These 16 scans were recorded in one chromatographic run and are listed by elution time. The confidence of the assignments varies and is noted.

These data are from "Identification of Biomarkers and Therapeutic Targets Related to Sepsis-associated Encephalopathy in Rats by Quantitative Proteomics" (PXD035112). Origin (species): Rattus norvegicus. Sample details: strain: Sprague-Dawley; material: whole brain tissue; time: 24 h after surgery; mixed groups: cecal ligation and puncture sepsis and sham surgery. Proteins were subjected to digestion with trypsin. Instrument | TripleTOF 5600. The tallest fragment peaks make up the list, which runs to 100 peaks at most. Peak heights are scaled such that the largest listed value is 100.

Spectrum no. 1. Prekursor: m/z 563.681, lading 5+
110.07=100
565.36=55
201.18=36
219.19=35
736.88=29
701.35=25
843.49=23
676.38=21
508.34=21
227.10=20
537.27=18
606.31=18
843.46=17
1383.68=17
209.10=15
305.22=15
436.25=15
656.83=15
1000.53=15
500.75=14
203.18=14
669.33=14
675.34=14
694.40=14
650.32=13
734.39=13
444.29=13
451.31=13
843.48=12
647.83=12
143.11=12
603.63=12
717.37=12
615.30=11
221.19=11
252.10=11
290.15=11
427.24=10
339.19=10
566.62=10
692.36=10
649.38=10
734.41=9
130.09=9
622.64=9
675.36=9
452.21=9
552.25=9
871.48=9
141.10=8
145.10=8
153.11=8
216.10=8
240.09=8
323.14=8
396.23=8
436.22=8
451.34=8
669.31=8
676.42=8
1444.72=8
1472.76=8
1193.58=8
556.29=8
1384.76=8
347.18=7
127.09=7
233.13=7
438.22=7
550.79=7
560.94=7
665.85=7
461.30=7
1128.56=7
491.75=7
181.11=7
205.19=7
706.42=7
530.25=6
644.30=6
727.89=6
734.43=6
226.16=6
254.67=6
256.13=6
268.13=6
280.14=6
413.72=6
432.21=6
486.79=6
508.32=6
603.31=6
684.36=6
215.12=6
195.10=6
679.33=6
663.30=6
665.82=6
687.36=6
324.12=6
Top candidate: (itraq8)-SWVGFSGGQHHTVC(cam)MDSEGK(itraq8)
Chance of being right: 90%
Backbone bonds with an ion: 5 of 19; Organism: Rattus norvegicus; Order taken from the database: S1-G4, F5-H11, V13-E18
Peak annotations: 110.07 = imm H, 226.16 = y1++, 254.67 = y2++, 508.34 = y2, 615.30 = y8++, 665.82 = y9++, 706.42 = a4, 734.41 = b4, 1193.58 = b9-NH3

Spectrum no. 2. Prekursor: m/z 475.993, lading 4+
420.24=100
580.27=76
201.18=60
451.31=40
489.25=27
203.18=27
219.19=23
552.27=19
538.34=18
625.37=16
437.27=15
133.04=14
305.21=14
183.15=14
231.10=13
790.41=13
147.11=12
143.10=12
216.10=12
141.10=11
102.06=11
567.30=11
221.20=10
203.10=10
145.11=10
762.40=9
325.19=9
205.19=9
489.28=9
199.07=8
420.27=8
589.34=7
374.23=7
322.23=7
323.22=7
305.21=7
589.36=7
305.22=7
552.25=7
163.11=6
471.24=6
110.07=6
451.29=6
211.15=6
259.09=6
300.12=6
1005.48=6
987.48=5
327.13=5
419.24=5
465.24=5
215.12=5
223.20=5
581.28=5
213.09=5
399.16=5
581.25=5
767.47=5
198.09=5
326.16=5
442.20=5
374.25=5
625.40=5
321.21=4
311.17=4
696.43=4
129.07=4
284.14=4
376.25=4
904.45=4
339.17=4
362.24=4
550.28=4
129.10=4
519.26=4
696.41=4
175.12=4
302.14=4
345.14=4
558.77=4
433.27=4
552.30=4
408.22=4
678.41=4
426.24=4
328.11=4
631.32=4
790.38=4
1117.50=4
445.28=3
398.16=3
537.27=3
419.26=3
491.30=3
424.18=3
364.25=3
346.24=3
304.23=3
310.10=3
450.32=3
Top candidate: (itraq8)-DC(cam)PLNTEAASSK(itraq8)
Chance of being right: 99%
Backbone bonds with an ion: 9 of 11; Organism: Rattus norvegicus; Order taken from the database: P3-L4, E7-A8
Peak annotations: 133.04 = imm C(cam), 305.21 = intact tag, 325.19 = PLN internal, 420.24 = b1, 451.31 = y1, 538.34 = y2, 552.27 = a2, 580.27 = b2, 625.37 = y3, 678.41 = y4-H2O, 696.43 = y4, 790.41 = b4, 904.45 = b5, 987.48 = b6-H2O, 1005.48 = b6, 1117.50 = b7-NH3

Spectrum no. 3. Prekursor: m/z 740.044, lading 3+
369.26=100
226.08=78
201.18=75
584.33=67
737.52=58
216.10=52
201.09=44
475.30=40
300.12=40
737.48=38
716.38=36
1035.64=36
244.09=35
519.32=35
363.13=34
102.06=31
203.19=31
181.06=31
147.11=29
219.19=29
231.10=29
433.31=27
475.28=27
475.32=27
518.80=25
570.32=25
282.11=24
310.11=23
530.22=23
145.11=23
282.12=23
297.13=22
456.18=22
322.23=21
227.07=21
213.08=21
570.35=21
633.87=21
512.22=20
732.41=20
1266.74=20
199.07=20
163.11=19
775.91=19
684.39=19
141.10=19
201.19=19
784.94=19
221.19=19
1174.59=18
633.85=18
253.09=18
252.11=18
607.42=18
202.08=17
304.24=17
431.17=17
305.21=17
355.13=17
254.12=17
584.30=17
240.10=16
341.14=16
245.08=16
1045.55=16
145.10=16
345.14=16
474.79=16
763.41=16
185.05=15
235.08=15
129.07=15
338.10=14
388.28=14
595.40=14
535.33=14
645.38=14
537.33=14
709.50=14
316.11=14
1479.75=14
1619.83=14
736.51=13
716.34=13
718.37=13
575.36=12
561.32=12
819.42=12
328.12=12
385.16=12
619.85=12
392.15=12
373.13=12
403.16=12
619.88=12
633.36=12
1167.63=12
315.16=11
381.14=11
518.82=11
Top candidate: (itraq8)-K(itraq8)PDSMVTNSSTENEA
Chance of being right: 99%
Backbone bonds with an ion: 7 of 14; Order taken from the database: P2-D3, N8-S9, S10-A15
Peak annotations: 102.06 = imm E, 201.09 = y2-H2O, 316.11 = y3-NH3, 369.26 = b1++, 475.30 = b3++, 518.82 = b4++, 584.33 = b5++, 633.87 = b6++, 684.39 = b7++, 732.41 = b8-H2O++, 737.52 = b1, 775.91 = b9-H2O++, 784.94 = b9++, 1266.74 = b6

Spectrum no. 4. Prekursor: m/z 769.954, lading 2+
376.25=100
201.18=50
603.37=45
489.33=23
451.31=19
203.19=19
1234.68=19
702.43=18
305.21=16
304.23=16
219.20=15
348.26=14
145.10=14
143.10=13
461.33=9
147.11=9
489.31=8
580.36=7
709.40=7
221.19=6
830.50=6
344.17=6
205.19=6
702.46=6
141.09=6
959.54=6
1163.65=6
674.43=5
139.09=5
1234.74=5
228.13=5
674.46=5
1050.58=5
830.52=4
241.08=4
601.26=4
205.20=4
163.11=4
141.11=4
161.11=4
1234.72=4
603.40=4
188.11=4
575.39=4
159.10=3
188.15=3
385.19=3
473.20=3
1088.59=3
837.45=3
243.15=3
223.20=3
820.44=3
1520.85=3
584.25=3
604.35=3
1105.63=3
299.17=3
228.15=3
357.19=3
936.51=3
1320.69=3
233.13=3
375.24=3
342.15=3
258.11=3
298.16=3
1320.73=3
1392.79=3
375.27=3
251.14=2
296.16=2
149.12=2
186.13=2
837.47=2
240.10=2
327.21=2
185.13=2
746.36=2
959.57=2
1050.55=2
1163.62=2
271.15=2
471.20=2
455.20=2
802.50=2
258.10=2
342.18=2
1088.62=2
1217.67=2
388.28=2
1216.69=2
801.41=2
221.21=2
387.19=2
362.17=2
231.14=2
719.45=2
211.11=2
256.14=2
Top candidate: (itraq8)-AINVQEEK(itraq8)
Chance of being right: 99%
Backbone bonds with an ion: 7 of 7; Order taken from the database: none
Peak annotations: 305.21 = intact tag, 348.26 = a1, 376.25 = b1, 451.31 = y1, 461.33 = a2, 489.33 = b2, 580.36 = y2, 603.37 = b3, 709.40 = y3, 802.50 = a5, 820.44 = y4-NH3, 830.50 = b5, 837.47 = y4, 936.51 = y5, 959.54 = b6, 1050.58 = y6, 1088.59 = b7, 1163.65 = y7

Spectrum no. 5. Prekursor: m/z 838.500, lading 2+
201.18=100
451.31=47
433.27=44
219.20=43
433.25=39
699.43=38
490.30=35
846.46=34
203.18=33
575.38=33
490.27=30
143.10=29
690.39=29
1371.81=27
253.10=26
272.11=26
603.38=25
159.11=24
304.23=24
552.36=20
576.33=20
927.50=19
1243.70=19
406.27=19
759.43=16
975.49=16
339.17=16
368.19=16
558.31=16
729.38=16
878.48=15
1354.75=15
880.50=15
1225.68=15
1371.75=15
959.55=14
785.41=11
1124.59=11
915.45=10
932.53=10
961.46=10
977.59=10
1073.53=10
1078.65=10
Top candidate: (itraq8)-QGLSSSIFTK(itraq8)
Chance of being right: 99%
Backbone bonds with an ion: 6 of 9; Organism: Rattus norvegicus; Order taken from the database: S4-I7
Peak annotations: 433.27 = b1, 451.31 = y1, 490.30 = b2, 552.36 = y2, 575.38 = a3, 603.38 = b3, 699.43 = y3, 759.43 = b5-H2O, 846.46 = b6-H2O, 959.55 = b7-H2O, 1225.68 = b9, 1243.70 = y9

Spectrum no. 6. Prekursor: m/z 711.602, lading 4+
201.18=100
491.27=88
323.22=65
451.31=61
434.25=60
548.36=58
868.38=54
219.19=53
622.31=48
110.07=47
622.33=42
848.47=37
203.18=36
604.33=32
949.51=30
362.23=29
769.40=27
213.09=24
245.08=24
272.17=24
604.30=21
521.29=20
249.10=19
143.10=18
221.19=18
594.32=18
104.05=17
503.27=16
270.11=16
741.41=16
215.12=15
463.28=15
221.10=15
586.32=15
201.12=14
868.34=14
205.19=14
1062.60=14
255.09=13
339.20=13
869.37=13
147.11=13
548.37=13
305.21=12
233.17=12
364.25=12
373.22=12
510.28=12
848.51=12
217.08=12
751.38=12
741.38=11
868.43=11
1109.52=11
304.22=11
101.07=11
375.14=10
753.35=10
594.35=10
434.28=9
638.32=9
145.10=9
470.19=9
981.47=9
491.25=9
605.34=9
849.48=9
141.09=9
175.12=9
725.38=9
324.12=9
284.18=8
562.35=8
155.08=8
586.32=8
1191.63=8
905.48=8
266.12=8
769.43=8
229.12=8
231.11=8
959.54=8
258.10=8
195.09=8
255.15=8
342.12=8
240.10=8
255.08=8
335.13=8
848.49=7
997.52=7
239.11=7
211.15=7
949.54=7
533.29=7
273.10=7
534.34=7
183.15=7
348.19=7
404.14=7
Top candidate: (itraq8)-ESTFLDEGPDEQEITPLQHTPR
Chance of being right: 99%
Backbone bonds with an ion: 15 of 21; Order taken from the database: E7-Q12, P16-L17
Peak annotations: 101.07 = imm Q, 110.07 = imm H, 175.12 = y1, 255.15 = y2-NH3, 270.11 = GPD internal, 272.17 = y2, 305.21 = intact tag, 339.20 = PLQ internal, 373.22 = y3, 434.25 = b1, 503.27 = b2-H2O, 510.28 = y4, 521.29 = b2, 604.33 = b3-H2O, 622.33 = b3, 638.32 = y5, 751.38 = b4-H2O, 769.40 = b4, 848.47 = y7, 949.51 = y8, 981.47 = y17++, 997.52 = b6, 1062.60 = y9, 1191.63 = y10

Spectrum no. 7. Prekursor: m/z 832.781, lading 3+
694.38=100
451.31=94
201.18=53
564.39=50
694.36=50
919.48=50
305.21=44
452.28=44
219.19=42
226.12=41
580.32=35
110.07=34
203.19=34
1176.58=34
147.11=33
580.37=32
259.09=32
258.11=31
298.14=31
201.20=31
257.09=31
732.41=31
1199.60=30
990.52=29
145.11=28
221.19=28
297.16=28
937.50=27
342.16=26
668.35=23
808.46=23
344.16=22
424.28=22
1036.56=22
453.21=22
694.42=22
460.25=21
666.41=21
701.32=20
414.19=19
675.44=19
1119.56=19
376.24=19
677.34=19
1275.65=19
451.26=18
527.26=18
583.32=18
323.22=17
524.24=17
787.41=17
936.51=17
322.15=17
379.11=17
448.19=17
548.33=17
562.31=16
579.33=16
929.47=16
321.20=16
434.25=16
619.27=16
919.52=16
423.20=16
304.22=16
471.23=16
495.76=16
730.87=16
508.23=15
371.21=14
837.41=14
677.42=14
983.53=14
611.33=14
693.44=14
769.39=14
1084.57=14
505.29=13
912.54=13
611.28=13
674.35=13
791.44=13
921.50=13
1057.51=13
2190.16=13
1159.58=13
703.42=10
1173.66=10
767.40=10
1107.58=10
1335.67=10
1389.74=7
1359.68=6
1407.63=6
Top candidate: (itraq8)-FQNPQAEGVNAVEDEIK(itraq8)
Chance of being right: 99%
Backbone bonds with an ion: 12 of 16; Organism: Rattus norvegicus; Order taken from the database: Q2-N3, P4-Q5, N10-A11, E15-I16
Peak annotations: 258.11 = AEG internal, 305.21 = intact tag, 414.19 = NAVE internal, 424.28 = a1, 451.31 = y1, 452.28 = b1, 460.25 = y5-H2O++, 611.33 = y8++, 677.34 = b3-NH3, 693.44 = y3, 694.38 = b3, 808.46 = y4, 919.48 = b5, 937.50 = y5, 990.52 = b6, 1036.56 = y6, 1119.56 = b7, 1176.58 = b8, 1275.65 = b9

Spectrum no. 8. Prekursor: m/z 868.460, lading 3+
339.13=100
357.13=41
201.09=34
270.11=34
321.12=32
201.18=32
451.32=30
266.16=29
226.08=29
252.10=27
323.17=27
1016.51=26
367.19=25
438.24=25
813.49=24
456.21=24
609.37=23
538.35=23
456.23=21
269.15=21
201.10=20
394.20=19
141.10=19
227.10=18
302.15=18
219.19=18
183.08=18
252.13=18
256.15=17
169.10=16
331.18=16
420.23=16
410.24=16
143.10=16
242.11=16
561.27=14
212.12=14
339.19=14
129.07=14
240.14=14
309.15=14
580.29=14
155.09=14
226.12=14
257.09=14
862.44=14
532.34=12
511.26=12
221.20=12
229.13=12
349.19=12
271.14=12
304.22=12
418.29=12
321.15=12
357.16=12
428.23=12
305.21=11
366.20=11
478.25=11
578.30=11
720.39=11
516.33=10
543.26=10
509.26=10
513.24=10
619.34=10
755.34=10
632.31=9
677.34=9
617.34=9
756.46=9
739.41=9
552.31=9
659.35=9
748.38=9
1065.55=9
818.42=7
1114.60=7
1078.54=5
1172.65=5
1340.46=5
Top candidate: (ac)-ASSSVPPATAPAAAGGPGPGFGFASK(itraq8)
Chance of being right: 60%
Other candidates: another sequence or form - 40%
Peak annotations: 201.09 = b2, 270.11 = b3-H2O, 305.21 = intact tag, 357.13 = b4-H2O, 451.32 = y1, 456.21 = b5-H2O, 538.35 = y2, 756.46 = y4, 813.49 = y5, 862.44 = parent-H2O+++, 1065.55 = y21++

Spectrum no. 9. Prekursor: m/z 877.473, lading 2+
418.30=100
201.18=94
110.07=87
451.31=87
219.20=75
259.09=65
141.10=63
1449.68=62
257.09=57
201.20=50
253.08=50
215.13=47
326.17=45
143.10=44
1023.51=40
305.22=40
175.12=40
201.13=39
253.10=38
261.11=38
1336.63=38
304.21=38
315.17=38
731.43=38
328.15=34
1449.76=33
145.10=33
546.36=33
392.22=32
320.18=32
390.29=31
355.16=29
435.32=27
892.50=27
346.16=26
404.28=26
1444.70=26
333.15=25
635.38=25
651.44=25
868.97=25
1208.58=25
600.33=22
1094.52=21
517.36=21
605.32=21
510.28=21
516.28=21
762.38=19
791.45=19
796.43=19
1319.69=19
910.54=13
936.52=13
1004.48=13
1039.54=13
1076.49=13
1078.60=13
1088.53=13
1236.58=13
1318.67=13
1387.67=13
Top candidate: (itraq8)-LQNAMTESGVMLR
Chance of being right: 90%
Backbone bonds with an ion: 4 of 12; Organism: Rattus norvegicus; Order taken from the database: M5-R13
Peak annotations: 305.22 = intact tag, 418.30 = b1, 546.36 = b2, 731.43 = b4, 868.97 = parent-NH3++, 1023.51 = y9, 1094.52 = y10, 1208.58 = y11, 1318.67 = b10-NH3, 1336.63 = y12, 1449.68 = b11-NH3

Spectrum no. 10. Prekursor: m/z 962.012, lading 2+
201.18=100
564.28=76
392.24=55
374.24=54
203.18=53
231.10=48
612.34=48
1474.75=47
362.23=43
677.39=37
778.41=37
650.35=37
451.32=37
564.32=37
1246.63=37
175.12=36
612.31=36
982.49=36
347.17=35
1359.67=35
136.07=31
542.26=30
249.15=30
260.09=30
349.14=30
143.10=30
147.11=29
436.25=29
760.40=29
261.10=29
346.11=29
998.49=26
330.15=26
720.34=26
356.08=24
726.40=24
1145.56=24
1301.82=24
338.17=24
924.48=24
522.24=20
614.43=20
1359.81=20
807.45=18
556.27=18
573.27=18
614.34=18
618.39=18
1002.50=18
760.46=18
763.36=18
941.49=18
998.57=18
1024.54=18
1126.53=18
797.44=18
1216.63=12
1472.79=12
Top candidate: (itraq8)-SGDITYGQFAQLYR
Chance of being right: 99%
Backbone bonds with an ion: 7 of 13; Organism: Rattus norvegicus; Order taken from the database: S1-G2, F9-R14
Peak annotations: 564.28 = b3, 677.39 = b4, 760.40 = b5-H2O, 797.44 = y6, 941.49 = b6, 982.49 = y8, 998.49 = b7, 1145.56 = y9, 1246.63 = y10, 1474.75 = y12

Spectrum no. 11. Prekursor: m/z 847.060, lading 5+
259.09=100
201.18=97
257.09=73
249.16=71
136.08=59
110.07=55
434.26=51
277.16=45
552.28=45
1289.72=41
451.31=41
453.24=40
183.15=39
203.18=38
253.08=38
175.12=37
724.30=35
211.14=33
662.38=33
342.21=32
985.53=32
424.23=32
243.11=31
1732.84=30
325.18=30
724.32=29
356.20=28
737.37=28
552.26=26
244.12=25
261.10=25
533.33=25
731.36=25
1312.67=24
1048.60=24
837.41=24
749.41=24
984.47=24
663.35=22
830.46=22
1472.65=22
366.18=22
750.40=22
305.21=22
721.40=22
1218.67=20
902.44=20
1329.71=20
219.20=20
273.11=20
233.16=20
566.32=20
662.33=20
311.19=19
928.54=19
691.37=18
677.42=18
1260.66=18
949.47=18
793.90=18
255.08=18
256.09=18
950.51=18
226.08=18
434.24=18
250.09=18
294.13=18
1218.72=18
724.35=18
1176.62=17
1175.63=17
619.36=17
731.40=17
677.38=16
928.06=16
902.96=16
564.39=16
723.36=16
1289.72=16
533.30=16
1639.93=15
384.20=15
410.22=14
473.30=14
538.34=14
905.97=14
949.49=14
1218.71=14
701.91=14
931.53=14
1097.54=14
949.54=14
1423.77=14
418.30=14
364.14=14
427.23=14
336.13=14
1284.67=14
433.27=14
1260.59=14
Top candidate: (itraq8)-EVESVTPEHC(cam)IFASNTSALPINQIAAVSQRPEK(itraq8)
Chance of being right: 90%
Backbone bonds with an ion: 12 of 32; Organism: Rattus norvegicus; Order taken from the database: S4-H9, C10-F12, S14-Q23, A26-V27, S28-R30, P31-E32
Peak annotations: 110.07 = imm H, 305.21 = intact tag, 434.26 = b1, 451.31 = y1, 533.33 = b2, 662.38 = b3, 677.42 = y3, 701.91 = y10++, 731.40 = b4-H2O, 830.46 = b5-H2O, 902.44 = b13++, 1048.60 = y6, 1218.71 = y8, 1284.67 = a9, 1289.72 = y9, 1312.67 = b9, 1732.84 = b12

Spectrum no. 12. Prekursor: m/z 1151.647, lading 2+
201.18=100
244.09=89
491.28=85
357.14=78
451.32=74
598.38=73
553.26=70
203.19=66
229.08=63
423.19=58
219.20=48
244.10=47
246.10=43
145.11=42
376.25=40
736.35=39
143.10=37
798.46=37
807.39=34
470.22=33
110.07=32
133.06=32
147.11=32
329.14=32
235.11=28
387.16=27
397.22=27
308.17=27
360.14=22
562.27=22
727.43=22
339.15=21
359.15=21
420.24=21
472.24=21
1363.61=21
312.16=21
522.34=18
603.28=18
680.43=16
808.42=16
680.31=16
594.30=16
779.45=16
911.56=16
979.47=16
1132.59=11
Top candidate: (itraq8)-ADMGGAATIC(cam)SAIVSAAK(itraq8)
Chance of being right: 90%
Backbone bonds with an ion: 7 of 17; Organism: Rattus norvegicus; Order taken from the database: M3-G5, A7-T8, I9-V14, S15-A17
Peak annotations: 376.25 = b1, 451.32 = y1, 491.28 = b2, 680.43 = y4, 736.35 = b5, 807.39 = b6, 979.47 = b8

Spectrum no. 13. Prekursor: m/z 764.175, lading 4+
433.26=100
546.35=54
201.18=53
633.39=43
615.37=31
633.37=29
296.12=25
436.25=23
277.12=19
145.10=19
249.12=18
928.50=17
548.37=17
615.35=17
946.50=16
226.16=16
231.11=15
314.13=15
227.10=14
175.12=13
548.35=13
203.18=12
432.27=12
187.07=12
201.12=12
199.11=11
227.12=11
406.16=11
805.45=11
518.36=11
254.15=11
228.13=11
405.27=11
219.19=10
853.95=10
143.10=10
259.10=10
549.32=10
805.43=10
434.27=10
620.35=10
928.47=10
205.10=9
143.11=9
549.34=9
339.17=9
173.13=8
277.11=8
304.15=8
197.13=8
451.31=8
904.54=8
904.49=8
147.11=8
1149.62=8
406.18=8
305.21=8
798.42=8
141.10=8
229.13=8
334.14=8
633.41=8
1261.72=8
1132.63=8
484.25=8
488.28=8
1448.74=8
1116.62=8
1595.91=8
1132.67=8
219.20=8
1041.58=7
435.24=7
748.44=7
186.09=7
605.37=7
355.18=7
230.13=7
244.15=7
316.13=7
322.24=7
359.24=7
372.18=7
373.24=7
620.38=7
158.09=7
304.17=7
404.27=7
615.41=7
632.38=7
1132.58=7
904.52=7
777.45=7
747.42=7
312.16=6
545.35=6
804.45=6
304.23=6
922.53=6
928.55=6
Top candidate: (itraq8)-QLSPESLGTLQFGELNLGK(itraq8)EER
Chance of being right: 90%
Backbone bonds with an ion: 7 of 21; Order taken from the database: P4-S6, L7-G8, T9-L17, G18-E21
Peak annotations: 158.09 = y1-NH3, 175.12 = y1, 296.12 = SPE-H2O internal, 305.21 = intact tag, 314.13 = SPE internal, 405.27 = a1, 433.26 = b1, 518.36 = a2, 546.35 = b2, 615.37 = b3-H2O, 633.39 = b3, 853.95 = y12-NH3++, 904.52 = y5-H2O, 922.53 = y5, 928.50 = b6-H2O, 946.50 = b6, 1041.58 = b7-H2O, 1116.62 = b8, 1132.63 = y7-NH3

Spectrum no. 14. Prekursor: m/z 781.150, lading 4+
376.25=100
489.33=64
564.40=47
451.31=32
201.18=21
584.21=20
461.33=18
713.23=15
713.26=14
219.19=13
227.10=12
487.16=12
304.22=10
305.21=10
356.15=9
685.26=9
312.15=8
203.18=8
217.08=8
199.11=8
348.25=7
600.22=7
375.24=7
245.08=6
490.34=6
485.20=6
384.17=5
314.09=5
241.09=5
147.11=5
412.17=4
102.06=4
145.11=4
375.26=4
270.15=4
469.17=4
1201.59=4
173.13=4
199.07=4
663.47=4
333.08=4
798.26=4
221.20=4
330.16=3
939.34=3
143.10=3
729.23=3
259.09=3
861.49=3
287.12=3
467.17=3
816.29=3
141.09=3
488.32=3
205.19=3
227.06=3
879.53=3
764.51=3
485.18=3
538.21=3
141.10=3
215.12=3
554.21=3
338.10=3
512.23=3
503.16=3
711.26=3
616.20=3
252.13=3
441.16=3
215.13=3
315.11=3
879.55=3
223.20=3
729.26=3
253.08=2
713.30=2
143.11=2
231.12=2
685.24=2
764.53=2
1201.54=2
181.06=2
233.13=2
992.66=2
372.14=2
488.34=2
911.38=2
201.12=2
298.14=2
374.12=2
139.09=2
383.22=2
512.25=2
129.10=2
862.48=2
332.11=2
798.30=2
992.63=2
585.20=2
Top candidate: (itraq8)-AIPPGC(cam)GDEPEEEDESILDTVIK(itraq8)
Chance of being right: 90%
Backbone bonds with an ion: 9 of 22; Organism: Rattus norvegicus; Order taken from the database: P3-E9, P10-I17
Peak annotations: 102.06 = imm E, 199.07 = ES-H2O internal, 201.12 = SI internal, 217.08 = ES internal, 227.06 = DE-H2O internal, 227.10 = EP internal, 245.08 = DE internal, 252.13 = PPG internal, 305.21 = intact tag, 312.15 = ESI-H2O internal, 314.09 = DES-H2O internal, 315.11 = PGC(cam) internal, 330.16 = ESI internal, 332.11 = DES internal, 333.08 = C(cam)GD internal, 348.25 = a1, 376.25 = b1, 451.31 = y1, 461.33 = a2, 487.16 = PGC(cam)GD internal, 489.33 = b2, 503.16 = EEED internal, 564.40 = y2, 584.21 = PPGC(cam)GD internal, 616.20 = PGC(cam)GDE internal, 663.47 = y3, 764.51 = y4, 879.55 = y5, 992.63 = y6, 1201.59 = b9

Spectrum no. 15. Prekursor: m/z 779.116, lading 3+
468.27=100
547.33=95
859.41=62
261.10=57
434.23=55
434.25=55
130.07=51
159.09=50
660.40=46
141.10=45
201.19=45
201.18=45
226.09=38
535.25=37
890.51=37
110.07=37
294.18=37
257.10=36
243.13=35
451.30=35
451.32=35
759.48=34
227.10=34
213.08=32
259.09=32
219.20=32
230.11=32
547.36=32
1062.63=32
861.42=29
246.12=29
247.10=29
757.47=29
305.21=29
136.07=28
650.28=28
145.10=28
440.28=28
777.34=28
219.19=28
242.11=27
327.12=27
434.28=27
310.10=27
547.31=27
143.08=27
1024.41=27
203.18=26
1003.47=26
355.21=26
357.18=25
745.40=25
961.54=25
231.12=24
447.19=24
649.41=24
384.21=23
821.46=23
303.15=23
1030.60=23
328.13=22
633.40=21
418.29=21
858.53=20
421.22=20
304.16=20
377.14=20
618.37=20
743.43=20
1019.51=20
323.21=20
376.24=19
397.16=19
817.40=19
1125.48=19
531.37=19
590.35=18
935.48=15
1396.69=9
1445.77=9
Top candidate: (itraq8)-EIPLTTADQTAFLNEVLR
Chance of being right: 90%
Backbone bonds with an ion: 8 of 17; Organism: Rattus norvegicus; Order taken from the database: P3-L4, T6-A7, D8-T10, L13-R18
Peak annotations: 434.25 = b1, 547.33 = b2, 743.43 = y6, 757.47 = b4, 858.53 = b5, 890.51 = y7, 961.54 = y8, 1030.60 = b7, 1445.77 = b11

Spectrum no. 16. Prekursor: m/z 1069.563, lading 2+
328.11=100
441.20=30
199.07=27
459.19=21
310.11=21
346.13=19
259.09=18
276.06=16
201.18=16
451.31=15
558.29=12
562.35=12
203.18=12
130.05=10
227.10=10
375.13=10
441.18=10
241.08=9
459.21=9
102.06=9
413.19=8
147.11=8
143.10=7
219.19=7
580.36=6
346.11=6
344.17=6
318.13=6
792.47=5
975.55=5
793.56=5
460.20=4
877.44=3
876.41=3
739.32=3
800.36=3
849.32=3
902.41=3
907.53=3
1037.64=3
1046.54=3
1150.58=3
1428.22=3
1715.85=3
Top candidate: (ac)-SESLVVC(cam)DVAEDLVEK(itraq8)
Chance of being right: 90%
Backbone bonds with an ion: 7 of 15; Organism: Rattus norvegicus; Order taken from the database: V6-E11, D12-V14, E15-K16
Peak annotations: 102.06 = a1, 130.05 = b1, 241.08 = b2-H2O, 259.09 = b2, 318.13 = a3, 328.11 = b3-H2O, 346.13 = b3, 441.20 = b4-H2O, 459.21 = b4, 558.29 = b5, 562.35 = y2-H2O, 580.36 = y2, 907.53 = y5